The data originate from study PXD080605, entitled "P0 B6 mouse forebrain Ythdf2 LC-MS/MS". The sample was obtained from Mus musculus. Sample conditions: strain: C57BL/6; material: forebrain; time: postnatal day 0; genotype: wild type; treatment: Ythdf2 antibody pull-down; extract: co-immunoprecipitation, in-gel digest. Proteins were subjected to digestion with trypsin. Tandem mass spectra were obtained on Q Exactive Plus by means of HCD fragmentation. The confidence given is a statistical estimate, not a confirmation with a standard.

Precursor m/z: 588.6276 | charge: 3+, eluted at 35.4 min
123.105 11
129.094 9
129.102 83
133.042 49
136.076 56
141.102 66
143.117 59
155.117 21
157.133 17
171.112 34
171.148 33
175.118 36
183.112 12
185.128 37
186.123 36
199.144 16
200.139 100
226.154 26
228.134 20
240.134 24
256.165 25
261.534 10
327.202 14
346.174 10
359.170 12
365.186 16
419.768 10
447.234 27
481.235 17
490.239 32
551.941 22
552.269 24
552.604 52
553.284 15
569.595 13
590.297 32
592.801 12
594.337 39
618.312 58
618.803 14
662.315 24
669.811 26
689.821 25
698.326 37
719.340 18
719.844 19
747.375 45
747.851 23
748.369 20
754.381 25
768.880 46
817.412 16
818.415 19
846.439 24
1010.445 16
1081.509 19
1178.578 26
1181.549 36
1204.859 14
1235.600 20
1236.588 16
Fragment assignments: no ion series assigned
Best hit: none found